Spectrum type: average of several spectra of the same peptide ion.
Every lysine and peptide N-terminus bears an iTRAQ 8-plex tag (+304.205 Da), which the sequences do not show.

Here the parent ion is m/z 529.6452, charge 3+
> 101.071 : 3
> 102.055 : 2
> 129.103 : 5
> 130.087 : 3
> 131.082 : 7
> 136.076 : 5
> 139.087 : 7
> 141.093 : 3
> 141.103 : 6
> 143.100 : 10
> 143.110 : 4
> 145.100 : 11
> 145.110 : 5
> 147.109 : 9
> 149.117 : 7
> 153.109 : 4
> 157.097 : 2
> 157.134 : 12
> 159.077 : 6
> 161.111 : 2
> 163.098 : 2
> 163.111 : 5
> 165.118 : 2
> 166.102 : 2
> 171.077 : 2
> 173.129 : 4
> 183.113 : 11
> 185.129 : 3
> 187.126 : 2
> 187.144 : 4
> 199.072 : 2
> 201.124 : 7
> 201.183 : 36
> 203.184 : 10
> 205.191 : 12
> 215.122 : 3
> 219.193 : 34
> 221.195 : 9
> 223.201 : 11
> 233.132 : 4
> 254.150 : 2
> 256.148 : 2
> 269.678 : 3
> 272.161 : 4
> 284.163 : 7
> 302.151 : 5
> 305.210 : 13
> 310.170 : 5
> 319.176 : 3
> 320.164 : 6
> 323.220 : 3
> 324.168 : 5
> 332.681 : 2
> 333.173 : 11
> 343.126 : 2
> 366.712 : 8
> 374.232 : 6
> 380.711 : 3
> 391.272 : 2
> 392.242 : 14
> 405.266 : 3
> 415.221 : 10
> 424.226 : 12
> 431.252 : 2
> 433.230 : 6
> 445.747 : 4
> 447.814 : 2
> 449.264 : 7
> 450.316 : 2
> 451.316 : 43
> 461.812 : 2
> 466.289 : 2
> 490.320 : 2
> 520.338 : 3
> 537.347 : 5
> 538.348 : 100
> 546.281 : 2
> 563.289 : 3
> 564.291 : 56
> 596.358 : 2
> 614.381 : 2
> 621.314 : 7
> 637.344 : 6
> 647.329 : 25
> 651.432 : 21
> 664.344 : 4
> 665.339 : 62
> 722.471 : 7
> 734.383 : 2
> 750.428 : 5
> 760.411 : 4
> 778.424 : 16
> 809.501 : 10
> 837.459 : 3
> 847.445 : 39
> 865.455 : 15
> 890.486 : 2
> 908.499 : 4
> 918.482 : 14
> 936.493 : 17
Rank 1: SGDTLSAISK - 99%
Molecular formula: C54[13C]14H119N17[15N]2O23; Calculated mass: 1585.9137 Da; Protein's organism: Escherichia coli; Stretches of unproven order: none
Annotated peaks:
131.082 → int(SA-CO)
157.134 → int(AI-CO)
159.077 → int(SA)
173.129 → int(LS-CO)
183.113 → int(LS-H2O)
185.129 → int(AI)
201.124 → int(LS)
254.150 → int(LSA-H2O)
269.678 → y2(2+)
272.161 → int(LSA)
305.210 → cleaved tag
392.242 → b1
431.252 → b2-H2O
449.264 → b2
451.316 → y1
520.338 → y2-H2O
538.348 → y2
546.281 → b3-H2O
564.291 → b3
637.344 → a4
647.329 → b4-H2O
651.432 → y3
665.339 → b4
722.471 → y4
750.428 → a5
760.411 → b5-H2O
778.424 → b5
809.501 → y5
837.459 → a6
847.445 → b6-H2O
865.455 → b6
908.499 → a7
918.482 → b7-H2O
936.493 → b7

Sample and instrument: Species sampled: Escherichia coli. The method of fragmentation was HCD.